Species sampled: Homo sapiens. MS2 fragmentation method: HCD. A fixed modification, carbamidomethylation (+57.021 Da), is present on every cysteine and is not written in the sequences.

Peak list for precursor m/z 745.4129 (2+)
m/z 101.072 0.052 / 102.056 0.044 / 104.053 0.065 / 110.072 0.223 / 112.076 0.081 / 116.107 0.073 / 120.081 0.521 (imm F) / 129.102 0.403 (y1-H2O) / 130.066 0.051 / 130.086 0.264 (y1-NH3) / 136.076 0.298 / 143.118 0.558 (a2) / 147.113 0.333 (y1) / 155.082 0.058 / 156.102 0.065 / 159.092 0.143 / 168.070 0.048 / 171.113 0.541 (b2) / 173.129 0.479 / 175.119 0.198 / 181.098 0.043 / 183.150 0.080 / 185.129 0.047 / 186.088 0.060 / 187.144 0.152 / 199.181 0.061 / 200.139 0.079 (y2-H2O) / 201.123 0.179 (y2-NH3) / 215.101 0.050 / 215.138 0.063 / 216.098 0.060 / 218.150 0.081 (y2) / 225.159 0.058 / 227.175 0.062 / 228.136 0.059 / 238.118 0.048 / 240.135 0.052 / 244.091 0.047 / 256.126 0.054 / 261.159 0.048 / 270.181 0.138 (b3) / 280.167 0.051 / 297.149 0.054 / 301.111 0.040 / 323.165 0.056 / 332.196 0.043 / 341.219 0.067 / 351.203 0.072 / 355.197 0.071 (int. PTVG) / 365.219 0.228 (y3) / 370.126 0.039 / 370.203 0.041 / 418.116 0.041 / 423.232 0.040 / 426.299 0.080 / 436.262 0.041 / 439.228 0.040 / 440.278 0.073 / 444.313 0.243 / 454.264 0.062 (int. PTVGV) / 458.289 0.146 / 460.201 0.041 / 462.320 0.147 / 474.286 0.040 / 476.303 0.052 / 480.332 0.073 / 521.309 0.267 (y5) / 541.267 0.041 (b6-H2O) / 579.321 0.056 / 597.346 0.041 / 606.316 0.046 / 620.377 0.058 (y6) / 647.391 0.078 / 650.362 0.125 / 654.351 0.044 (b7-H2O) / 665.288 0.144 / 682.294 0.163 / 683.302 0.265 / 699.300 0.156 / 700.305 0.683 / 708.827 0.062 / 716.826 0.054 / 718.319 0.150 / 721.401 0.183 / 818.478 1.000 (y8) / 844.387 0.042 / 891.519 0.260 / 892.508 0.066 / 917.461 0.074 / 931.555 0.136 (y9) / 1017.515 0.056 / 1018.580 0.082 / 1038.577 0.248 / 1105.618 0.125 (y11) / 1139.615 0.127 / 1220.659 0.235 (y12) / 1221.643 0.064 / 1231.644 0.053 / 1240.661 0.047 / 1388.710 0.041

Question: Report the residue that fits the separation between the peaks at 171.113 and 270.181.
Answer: The observed gap, 99.068, agrees with the residue mass of valine (V), 99.068.

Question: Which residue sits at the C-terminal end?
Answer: Lysine, i.e. K.

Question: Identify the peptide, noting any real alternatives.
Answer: {"GLVDSSLPTVGVFAK": "90%"}

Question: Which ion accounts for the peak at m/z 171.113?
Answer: mz=171.113; ion=b2; description=the first 2 residues (GL), charge 1+

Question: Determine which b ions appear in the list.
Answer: b2 and b3.

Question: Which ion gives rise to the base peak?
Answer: m/z 818.478 is due to y8, that is, the last 8 residues (PTVGVFAK), charge 1+.